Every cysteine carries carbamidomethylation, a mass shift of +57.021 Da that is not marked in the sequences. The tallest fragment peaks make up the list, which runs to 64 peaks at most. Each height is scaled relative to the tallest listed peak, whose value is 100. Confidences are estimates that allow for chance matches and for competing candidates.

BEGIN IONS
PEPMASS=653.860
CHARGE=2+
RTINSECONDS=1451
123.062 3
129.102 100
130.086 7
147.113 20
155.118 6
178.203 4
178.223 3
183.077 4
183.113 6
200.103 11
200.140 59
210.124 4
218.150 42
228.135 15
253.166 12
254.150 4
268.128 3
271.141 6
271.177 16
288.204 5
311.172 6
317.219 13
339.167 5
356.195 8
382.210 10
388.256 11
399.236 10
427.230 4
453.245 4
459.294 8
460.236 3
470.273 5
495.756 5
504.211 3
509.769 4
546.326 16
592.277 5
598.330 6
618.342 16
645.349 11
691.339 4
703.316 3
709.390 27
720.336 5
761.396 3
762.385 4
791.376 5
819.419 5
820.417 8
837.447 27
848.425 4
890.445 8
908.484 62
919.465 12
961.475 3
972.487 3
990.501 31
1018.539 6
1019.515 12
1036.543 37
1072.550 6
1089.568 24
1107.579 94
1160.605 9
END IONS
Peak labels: 147.11 = y1 +K, 218.15 = y2 +A, 317.22 = y3 +V, 388.26 = y4 +A, 459.29 = y5 +A, 546.33 = y6 +S, 709.39 = y7 +Y, 837.45 = y8 +Q, 908.48 = y9 +A, 1036.54 = y10 +Q, 1107.58 = y11 +A, 618.34 = y12++ +K, 200.14 = b2 +AK, 271.18 = b3 +A, 399.24 = b4 +Q, 470.27 = b5 +A, 598.33 = b6 +Q, 761.40 = b7 +Y, 848.43 = b8 +S, 919.47 = b9 +A, 460.24 = b9++, 990.50 = b10 +A, 495.76 = b10++, 1089.57 = b11 +V, 1160.61 = b12 +A, 129.10 = y1-H2O, 130.09 = y1-NH3, 820.42 = y8-NH3, 1018.54 = y10-H2O, 1019.52 = y10-NH3, 509.77 = y10-H2O++, 183.11 = b2-NH3, 253.17 = b3-H2O, 254.15 = b3-NH3, 382.21 = b4-NH3, 453.25 = b5-NH3, 972.49 = b10-H2O, 1072.55 = b11-NH3, 645.35 = precursor-NH3++, 200.10 = int. AQ, 271.14 = int. AQA
Best match: AKAQAQYSAAVAK - 99%
PTMs: none; Chemical formula: C57H95N17O18; Share of listed intensity explained: 87%; Bonds covered: 12 of 12; Neutral mass: 1305.705 Da

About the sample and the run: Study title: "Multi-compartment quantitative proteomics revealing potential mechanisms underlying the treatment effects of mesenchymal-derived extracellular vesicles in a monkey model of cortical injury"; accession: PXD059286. Sample species: Macaca mulatta. Sample conditions: material: depleted plasma; health: cortical injury of primary motor cortex; time: 14 days after injury (before second infusion). The peptides come from proteins digested with trypsin. Fragment spectra were generated by HCD and measured on Orbitrap Fusion Lumos.